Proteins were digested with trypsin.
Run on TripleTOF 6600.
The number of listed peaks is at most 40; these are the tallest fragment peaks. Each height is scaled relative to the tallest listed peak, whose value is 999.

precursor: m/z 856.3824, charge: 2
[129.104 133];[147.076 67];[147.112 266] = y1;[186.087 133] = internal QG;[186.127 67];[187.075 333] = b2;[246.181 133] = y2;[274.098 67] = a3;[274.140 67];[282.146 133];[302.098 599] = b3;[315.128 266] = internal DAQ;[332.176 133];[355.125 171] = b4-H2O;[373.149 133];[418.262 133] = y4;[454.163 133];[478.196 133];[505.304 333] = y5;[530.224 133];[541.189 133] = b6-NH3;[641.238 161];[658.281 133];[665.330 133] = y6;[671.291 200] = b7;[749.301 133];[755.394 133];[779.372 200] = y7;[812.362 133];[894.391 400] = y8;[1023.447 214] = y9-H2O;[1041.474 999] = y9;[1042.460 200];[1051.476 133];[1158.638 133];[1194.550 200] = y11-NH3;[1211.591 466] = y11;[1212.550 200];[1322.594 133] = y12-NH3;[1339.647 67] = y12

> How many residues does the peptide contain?
The peptide has 16 residues.

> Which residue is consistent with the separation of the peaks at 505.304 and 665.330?
Measured gap 160.026 versus residue mass 160.031: a match to cysteine (C) with carbamidomethylation.

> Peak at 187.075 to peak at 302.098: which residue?
Observed difference: 115.023. Matching residue: aspartate (D). Residue mass: 115.027.

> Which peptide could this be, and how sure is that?
DADAQGIFDNC[Carbamidomethyl]SATVK
Reliability: very strong

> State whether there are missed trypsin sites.
Zero.

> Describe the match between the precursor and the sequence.
Error -1.0 ppm vs. calculated m/z 856.3832.